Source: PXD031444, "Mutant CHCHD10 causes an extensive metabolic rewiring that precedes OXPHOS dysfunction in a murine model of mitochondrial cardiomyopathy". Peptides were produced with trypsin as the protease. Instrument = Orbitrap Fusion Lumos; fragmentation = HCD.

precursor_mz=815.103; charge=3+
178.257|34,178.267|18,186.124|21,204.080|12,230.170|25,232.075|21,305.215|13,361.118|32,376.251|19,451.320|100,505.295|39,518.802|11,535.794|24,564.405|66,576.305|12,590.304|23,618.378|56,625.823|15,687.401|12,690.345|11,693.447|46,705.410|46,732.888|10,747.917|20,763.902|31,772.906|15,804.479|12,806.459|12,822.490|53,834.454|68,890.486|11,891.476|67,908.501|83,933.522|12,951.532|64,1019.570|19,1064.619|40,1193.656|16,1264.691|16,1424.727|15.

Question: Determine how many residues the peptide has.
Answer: The peptide has 16 residues.

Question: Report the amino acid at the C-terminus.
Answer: K = lysine.

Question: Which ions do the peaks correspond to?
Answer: y1 = 451.320; y2 = 564.405; y5 = 951.532; y4 = 822.490; y3 = 693.447; y6 = 1064.619; internal-C(cam)AE = 361.118; b8²⁺ = 590.304; internal-C(cam)A = 232.075; b7 = 1019.570; y7 = 1193.656; y8 = 1264.691; y9 = 1424.727; b9²⁺ = 625.823; cleaved tag = 305.215; y4-H2O = 804.479; y5-H2O = 933.522; internal-C(cam)A-CO = 204.080; b10²⁺ = 690.345

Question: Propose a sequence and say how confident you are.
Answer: AELSEGK(tmtpro)C(cam)AELEEELK(tmtpro)
P(correct): 0.99
Other contenders: nothing close

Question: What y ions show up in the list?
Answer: y1, y2, y3, y4, y5, y6, y7, y8 and y9.

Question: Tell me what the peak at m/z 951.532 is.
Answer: m/z 951.532 is due to y5, that is, the last 5 residues (EEELK), charge 1+.